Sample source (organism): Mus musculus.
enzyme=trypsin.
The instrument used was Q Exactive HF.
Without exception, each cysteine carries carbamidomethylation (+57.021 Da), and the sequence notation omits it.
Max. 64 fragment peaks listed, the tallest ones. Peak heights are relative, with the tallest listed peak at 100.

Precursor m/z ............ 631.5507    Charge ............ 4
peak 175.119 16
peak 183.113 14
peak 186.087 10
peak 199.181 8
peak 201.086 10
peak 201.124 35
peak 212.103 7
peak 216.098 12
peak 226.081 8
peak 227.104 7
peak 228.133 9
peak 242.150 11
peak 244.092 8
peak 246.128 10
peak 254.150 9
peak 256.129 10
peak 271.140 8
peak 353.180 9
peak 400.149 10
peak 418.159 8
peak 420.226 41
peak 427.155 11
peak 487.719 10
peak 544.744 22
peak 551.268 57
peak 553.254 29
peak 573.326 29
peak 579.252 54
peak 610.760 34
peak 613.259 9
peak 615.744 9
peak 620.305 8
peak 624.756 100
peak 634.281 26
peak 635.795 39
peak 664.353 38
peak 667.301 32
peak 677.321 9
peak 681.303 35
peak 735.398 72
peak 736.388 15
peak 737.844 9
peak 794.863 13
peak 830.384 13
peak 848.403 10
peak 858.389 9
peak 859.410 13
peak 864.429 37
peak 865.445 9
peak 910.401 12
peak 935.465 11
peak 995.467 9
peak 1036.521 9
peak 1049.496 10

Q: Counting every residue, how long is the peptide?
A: 22 amino acid residues.

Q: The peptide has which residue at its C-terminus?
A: The residue is lysine (K).

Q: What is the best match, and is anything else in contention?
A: DSSHPVHVDNCILNAEALMCIK
Confidence: 99%
Runners-up: n/a

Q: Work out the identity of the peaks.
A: y3+ = 420.226, y4+ = 551.268, y5+ = 664.353, y6+ = 735.398, y7+ = 864.429, y8+ = 935.465, y9+ = 1049.496, b4+ = 427.155, b8+ = 859.410, b9++ = 487.719, b10++ = 544.744, b11++ = 624.756, b12++ = 681.303, b13++ = 737.844, b14++ = 794.863, b15++ = 830.384, b11-H2O++ = 615.744, internal-NA = 186.087, internal-AE = 201.086, internal-LN = 228.133

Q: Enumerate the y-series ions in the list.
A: y3, y4, y5, y6, y7, y8 and y9.

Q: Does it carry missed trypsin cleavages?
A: None were missed.